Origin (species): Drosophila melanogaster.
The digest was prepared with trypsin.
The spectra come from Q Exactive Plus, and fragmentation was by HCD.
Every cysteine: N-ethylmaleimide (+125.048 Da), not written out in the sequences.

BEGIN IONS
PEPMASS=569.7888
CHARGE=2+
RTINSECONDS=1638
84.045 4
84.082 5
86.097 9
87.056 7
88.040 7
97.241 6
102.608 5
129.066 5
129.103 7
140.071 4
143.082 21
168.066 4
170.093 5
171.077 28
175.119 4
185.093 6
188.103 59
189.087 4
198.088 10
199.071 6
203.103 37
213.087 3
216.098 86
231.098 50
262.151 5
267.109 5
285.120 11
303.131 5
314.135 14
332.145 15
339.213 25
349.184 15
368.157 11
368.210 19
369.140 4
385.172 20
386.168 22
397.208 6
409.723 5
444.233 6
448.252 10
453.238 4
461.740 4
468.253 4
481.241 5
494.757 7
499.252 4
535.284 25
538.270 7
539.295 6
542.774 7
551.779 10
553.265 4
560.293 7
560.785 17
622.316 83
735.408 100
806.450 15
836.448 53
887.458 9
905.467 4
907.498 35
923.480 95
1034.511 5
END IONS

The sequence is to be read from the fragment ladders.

The precursor appears at m/z 569.7888 with charge 2+; its neutral mass is 1137.563 Da.

y ladder as read from the C-terminus, with water plus a proton (19.018) as the base:
y1 175.119: +156.101 = R
y2 262.151: +87.032 = S
y3 349.184: +87.033 = S
y4 448.252: +99.068 = V
y5 535.284: +87.032 = S
y6 622.316: +87.032 = S
y8 836.448: +214.132 = tentatively L/I + T, order unknown
y9 923.480: +87.032 = S
Delta (MH+ - last y): 215.09 = tentatively N + T, or Q + S, order unknown

b ladder, starting at 1.007 for a proton, read from the N-terminus:
b2 216.098: +215.091 = tentatively N + T, or Q + S, order unknown
b3 303.131: +87.033 = S

The steps fix [gap 215.091]S[gap 214.132]SSVSSR, where a mass stands for residues that they leave open.

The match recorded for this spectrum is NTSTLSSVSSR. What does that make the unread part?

215.091: NT, 215.091 by calculation
214.132: TL, 214.132 by calculation
The peptide's calculated mass is 1137.563 Da.

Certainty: 99%
Annotation:
- 923.48: y9
- 216.10: b2
- 622.32: y6
- 188.10: a2
- 836.45: y8
- 171.08: internal TS-H2O
- 535.28: y5
- 386.17: b4-H2O
- 560.79: precursor-H2O 2+
- 349.18: y3
- 285.12: b3-H2O
- 448.25: y4
- 198.09: b2-H2O
- 86.10: Imm-L/I
- 87.06: a1
- 199.07: b2-NH3
- 303.13: b3
- 409.72: y8-H2O 2+
- 262.15: y2
- 499.25: b5-H2O
- 453.24: y9-H2O 2+
- 189.09: internal TS
- 175.12: y1
- 905.47: y9-H2O